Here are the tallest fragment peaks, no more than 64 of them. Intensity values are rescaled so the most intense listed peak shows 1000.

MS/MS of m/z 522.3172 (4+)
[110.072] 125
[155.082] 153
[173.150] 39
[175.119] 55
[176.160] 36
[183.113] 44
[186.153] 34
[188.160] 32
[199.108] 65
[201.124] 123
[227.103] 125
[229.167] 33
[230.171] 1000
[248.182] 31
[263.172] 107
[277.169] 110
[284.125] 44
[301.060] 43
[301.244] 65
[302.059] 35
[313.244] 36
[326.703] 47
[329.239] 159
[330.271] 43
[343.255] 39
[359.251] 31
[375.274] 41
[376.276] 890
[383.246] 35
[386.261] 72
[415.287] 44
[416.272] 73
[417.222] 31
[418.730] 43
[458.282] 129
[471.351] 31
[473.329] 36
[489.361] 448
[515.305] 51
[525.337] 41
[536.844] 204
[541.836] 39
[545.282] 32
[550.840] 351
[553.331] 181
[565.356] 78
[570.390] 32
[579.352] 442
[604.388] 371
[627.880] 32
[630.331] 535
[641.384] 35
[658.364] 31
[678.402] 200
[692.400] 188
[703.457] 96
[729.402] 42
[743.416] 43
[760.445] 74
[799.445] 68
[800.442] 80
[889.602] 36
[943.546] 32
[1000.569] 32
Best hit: (tmt)-VEGDIK(tmt)GPEVDIK(tmt)
Probability: 50%
Other contenders: (tmt)-VEGDLK(tmt)GPEVDIK(tmt) - 50%
I/L variants: identical fragment masses.
Observed mass: 2085.240 Da
Fragment matches, assuming the first: int. GP at 155.082, int. PE-CO at 199.108, int. PE at 227.103, tag ion at 230.171, int. GPE at 284.125, a1 at 301.244, b1 at 329.239, y1-NH3 at 359.251, y1 at 376.276, int. K(tmt)G at 415.287, b2 at 458.282, y2-H2O at 471.351, y2 at 489.361, b3 at 515.305, b6-H2O^2+ at 541.836, b6^2+ at 550.840, b7^2+ at 579.352, y3 at 604.388, b8^2+ at 627.880, b4 at 630.331, int. K(tmt)GPE at 641.384, b9^2+ at 692.400, y4 at 703.457, b5 at 743.416, b11^2+ at 799.445

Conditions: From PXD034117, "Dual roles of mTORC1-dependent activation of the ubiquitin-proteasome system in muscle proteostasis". Organism(s): Mus musculus. Sample details: material: skeletal muscle. The proteins had been digested by trypsin. What were the spectra measured on? Q Exactive HF.